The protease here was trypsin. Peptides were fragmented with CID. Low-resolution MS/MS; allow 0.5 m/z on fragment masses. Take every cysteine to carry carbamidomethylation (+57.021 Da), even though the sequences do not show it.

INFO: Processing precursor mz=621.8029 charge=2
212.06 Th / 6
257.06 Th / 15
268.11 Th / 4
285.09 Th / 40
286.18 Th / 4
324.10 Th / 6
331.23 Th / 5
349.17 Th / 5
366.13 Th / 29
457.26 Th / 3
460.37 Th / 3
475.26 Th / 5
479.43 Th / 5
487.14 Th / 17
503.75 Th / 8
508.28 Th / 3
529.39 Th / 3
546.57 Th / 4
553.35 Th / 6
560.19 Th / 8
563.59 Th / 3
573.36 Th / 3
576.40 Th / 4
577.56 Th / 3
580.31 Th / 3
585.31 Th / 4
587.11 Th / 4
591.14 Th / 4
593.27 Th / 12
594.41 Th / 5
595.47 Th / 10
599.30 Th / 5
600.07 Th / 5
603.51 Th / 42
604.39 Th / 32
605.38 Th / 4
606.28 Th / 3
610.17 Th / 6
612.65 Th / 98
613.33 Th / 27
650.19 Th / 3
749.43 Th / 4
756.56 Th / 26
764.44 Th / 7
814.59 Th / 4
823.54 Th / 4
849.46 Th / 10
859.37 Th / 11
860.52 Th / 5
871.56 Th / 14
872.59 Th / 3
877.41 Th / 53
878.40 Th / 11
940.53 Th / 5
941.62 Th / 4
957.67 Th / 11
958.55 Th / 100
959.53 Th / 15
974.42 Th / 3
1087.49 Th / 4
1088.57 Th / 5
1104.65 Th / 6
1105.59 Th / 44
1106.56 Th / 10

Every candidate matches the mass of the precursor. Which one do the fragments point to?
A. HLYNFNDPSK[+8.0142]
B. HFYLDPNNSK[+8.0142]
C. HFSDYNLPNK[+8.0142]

It is C, HFSDYNLPNK[+8.0142]. b and y ions matched in the spectrum: 4 for A, 6 for B and 15 for C.

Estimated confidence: almost certain, 99%
Fragment matches: 257.06 is a2; 285.09 is b2; 349.17 is y3-17; 366.13 is y3; 479.43 is y4; 487.14 is b4; 553.35 is y9^2; 576.40 is y5-17; 593.27 is y5; 594.41 is y5 13C; 612.65 is parent-18^2; 650.19 is b5; 756.56 is y6; 764.44 is b6; 849.46 is a7; 859.37 is b7-18; 871.56 is y7; 872.59 is y7 13C; 877.41 is b7; 878.40 is b7 13C; 940.53 is y8-18; 958.55 is y8; 959.53 is y8 13C; 974.42 is b8; 1087.49 is y9-18; 1105.59 is y9; 1106.56 is y9 13C